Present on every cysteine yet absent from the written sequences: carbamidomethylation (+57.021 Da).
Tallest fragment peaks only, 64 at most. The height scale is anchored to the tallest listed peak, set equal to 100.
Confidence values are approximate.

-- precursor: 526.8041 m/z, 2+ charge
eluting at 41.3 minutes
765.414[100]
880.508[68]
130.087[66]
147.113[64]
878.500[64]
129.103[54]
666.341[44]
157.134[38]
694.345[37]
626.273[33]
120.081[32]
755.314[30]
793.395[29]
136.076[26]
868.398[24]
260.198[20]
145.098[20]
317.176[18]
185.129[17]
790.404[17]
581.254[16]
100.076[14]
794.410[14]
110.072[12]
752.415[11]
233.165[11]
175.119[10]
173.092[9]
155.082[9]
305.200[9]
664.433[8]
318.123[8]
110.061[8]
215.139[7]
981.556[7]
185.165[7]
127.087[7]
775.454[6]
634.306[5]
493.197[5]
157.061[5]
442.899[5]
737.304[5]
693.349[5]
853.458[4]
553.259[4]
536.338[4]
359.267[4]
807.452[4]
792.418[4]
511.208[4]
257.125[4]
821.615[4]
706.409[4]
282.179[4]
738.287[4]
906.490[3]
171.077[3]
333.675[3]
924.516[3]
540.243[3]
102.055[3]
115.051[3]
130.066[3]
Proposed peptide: ATSEGIIVIK and a sodium ion in place of a proton (+21.982 Da), position not fixed by the fragments
P(correct): 90%
Fragment assignments:
ion	m/z
y_1-18	129.103
y_1-17	130.087
a_2	145.098
y_1	147.113
b_2-18	155.082
b_2	173.092
y_2	260.198
y_3	359.267
a_6	553.259
b_6	581.254
a_7	666.341
b_7	694.345
a_8	765.414
y_7-18	775.454
b_8	793.395
a_9	878.500
y_8	880.508
b_9	906.490
y_9	981.556

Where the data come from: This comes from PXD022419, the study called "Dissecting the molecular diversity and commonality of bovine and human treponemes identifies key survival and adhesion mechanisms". Sample details: material: cell pellet. Proteolysis was carried out with trypsin. Analysis was carried out on Q Exactive.